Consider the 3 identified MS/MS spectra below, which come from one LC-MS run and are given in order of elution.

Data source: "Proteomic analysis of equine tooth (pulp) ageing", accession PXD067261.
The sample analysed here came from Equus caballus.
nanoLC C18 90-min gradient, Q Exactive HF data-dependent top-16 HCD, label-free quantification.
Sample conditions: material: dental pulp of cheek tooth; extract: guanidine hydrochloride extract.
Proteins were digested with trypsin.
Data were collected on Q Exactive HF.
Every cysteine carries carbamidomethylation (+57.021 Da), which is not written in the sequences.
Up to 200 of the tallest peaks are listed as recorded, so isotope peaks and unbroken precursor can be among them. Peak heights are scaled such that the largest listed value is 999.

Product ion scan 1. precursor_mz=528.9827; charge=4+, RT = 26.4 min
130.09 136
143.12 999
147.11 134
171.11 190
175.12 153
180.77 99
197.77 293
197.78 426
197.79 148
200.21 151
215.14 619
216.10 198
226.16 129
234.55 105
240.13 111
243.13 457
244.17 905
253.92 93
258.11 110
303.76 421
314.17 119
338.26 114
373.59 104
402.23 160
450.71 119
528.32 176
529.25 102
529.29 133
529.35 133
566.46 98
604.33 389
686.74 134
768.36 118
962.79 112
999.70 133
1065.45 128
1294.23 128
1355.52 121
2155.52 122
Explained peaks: 147.11 y1 | 244.17 y2 | 402.23 y4 | 768.36 y8 | 1065.45 y10 | 243.13 b2 | 314.17 b3 | 130.09 y1-NH3 | 226.16 y2-H2O | 215.14 a2
Assignment: LEAVSQSSDMHCGHGDSAPK
Conf.: 0.90

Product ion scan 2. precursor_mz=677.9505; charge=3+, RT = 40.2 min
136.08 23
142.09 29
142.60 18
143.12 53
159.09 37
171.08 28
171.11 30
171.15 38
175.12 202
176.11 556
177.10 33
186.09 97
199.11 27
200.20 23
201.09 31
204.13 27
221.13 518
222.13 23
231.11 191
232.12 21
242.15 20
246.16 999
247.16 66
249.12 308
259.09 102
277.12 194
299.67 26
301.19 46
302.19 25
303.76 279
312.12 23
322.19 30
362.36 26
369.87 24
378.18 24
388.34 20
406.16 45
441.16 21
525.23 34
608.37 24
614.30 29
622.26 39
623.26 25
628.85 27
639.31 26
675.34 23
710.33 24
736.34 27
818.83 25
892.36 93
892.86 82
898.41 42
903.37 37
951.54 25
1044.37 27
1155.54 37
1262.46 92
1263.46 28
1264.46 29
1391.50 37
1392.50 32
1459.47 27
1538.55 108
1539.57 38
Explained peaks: 175.12 y1 | 246.16 y2 | 818.83 y13++ | 892.36 y14++ | 249.12 b2 | 614.30 y5-NH3 | 903.37 y7-NH3 | 231.11 b2-H2O | 378.18 b3-H2O | 221.13 a2 | 201.09 int(EA) | 259.09 int(EE) | 277.12 int(FE) | 406.16 int(FEE) | 222.13 a2 13C | 232.12 b2-H2O 13C | 247.16 y2 13C | 892.86 y14++ 13C
Assignment: FTFEEAEEECENRDAR
Conf.: 0.90

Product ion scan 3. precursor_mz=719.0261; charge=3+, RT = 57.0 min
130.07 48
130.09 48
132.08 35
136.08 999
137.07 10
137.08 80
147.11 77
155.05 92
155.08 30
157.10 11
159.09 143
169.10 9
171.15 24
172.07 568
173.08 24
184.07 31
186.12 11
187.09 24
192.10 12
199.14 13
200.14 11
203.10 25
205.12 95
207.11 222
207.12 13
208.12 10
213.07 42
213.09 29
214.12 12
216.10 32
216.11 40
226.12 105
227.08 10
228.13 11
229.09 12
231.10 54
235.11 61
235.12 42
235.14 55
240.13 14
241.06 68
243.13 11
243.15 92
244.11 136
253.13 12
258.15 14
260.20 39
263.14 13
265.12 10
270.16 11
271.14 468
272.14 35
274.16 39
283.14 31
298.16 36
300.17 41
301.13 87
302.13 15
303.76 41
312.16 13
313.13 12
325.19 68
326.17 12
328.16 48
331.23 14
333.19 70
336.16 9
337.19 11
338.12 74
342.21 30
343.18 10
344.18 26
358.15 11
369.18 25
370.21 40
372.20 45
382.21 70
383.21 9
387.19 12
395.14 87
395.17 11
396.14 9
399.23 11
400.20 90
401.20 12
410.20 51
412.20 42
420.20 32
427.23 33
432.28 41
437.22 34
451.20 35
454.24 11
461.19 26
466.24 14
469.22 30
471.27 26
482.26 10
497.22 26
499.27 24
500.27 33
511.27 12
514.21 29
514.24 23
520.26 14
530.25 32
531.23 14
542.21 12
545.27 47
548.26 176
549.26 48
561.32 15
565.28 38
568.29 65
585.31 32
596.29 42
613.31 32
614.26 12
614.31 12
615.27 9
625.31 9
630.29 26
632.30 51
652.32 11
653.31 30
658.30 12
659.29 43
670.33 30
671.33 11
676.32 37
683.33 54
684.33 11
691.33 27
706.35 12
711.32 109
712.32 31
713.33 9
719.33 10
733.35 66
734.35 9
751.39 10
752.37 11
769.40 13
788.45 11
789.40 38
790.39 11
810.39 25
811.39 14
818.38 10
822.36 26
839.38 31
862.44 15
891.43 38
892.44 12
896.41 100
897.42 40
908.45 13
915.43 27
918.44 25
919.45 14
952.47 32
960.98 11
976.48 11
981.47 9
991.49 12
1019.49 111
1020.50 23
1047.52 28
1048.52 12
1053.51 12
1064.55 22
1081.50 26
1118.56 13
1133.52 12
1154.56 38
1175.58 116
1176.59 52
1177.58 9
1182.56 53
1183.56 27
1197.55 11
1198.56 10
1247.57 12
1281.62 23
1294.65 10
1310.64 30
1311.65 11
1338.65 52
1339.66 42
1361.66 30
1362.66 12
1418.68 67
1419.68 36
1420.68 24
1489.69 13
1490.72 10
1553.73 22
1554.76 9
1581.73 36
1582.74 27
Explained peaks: 205.12 y2 | 818.38 y8 | 915.43 y9 | 172.07 b2 | 271.14 b3 | 370.21 b4 | 427.23 b5 | 613.31 b6 | 670.33 b7 | 769.40 b8 | 155.05 b2-NH3 | 253.13 b3-H2O | 410.20 b5-NH3 | 596.29 b6-NH3 | 652.32 b7-H2O | 653.31 b7-NH3 | 751.39 b8-H2O | 752.37 b8-NH3 | 243.15 a3 | 342.21 a4 | 399.23 a5 | 585.31 a6 | 240.13 int(GVT-H2O) | 258.15 int(GVT) | 301.13 int(GWG) | 326.17 int(TEI-H2O) | 343.18 int(VGW) | 344.18 int(TEI) | 387.19 int(GVTE) | 400.20 int(VGWG) | 420.20 int(QPHG) | 548.26 int(PHGGAQ) | 136.08 imm(Y) | 159.09 imm(W) | 137.08 imm(Y) 13C | 173.08 b2 13C | 272.14 b3 13C | 302.13 int(GWG) 13C | 401.20 int(VGWG) 13C | 549.26 int(PHGGAQ) 13C | 614.31 b6 13C | 671.33 b7 13C
Assignment: GNVVGWGVTEIQPHGGAQYVS
Conf.: 0.90
Probable second peptide in the scan: AYTNFDAERDALNIETAIK (3+), giving 147.11 y1 | 235.11 b2 | 260.20 y2 | 331.23 y3 | 336.16 b3 | 432.28 y4 | 561.32 y5 | 788.45 y7